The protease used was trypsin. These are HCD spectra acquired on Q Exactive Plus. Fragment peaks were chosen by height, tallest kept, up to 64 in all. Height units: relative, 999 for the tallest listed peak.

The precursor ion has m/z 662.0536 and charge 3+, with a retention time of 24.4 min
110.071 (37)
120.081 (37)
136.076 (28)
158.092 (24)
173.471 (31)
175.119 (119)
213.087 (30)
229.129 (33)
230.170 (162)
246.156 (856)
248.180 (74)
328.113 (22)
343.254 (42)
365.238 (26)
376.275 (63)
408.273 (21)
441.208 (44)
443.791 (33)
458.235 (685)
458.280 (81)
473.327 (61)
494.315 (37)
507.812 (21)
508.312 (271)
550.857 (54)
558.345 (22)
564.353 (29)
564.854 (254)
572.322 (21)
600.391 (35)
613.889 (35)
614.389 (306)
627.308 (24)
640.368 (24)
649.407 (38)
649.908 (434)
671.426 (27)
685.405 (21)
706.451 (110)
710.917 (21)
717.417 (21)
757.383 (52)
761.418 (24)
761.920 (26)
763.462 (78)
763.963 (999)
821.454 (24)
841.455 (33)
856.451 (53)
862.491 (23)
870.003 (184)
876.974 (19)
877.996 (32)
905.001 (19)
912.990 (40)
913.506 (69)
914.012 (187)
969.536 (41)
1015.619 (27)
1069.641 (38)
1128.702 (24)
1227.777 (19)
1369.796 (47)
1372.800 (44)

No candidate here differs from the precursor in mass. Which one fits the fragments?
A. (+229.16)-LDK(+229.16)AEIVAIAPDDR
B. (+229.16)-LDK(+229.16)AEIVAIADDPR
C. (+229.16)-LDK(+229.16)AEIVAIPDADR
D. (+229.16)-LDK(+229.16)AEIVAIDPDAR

Selected: D, (+229.16)-LDK(+229.16)AEIVAIDPDAR. The b and y ions that match come to 17 for A, 17 for B, 17 for C and 21 for D.

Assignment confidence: 99%
Peak identities:
mz,ion
158.092,y1-17
175.119,y1
213.087,int(DP)
229.129,y2-17
230.170,intact tag
246.156,y2
328.113,int(DPD)
343.254,b1
408.273,b3^2+
441.208,y4-17
443.791,b4^2+
458.235,y4
458.280,b2
508.312,b5^2+
558.345,int(K(+229.16)AE)
564.854,b6^2+
614.389,b7^2+
649.908,b8^2+
671.426,int(K(+229.16)AEI)
706.451,b9^2+
757.383,y7
763.963,b10^2+
821.454,y13^2+
856.451,y8
870.003,b12^2+
969.536,y9
1015.619,b5
1128.702,b6
1227.777,b7